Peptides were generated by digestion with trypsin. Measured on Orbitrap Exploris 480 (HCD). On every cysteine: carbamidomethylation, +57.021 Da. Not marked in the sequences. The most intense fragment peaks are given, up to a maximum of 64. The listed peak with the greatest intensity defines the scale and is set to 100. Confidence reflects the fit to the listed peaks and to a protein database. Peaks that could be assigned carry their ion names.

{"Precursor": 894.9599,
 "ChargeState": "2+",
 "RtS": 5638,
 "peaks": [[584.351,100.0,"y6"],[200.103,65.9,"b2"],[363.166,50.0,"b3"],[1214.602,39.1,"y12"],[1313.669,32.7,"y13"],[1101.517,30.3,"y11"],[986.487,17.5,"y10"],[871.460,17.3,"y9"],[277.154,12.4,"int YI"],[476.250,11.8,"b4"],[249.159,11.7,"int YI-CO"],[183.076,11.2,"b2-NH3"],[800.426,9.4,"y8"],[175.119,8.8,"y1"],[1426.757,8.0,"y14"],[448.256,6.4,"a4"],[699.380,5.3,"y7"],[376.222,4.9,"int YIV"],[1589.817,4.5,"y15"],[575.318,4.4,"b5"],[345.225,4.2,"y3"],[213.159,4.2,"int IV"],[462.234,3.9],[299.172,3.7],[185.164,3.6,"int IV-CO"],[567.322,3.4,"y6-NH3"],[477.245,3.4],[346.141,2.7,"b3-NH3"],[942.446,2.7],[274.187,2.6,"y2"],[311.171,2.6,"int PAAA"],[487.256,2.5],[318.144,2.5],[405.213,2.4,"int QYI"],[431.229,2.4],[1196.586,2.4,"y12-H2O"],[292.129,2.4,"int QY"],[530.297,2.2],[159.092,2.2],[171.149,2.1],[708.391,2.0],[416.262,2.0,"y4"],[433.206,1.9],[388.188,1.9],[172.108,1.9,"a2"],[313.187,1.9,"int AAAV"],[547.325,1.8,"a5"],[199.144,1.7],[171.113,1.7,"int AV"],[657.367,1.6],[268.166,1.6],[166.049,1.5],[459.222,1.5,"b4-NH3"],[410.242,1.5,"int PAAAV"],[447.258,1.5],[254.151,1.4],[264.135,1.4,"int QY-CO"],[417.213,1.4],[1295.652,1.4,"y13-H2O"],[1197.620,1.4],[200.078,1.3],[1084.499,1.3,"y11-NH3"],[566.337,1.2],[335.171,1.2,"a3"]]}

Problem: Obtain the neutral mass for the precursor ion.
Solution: 1787.905 Da [(m/z − 1.00728) × 2].

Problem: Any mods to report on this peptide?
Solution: Nope.

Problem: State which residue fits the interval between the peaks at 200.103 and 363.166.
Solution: Gap of 163.063 observed, consistent with residue mass 163.063 for tyrosine (Y).

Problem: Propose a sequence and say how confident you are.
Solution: AQYIVLDDATDPAAAVR, probability 99%

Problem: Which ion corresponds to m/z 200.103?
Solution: m/z 200.103 = b2; the first 2 residues (AQ), charge 1+.

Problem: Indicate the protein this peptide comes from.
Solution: ABC-type transporter, periplasmic component: HAAT family (Rmet_2820, Q1LJI3), residues 62 to 78.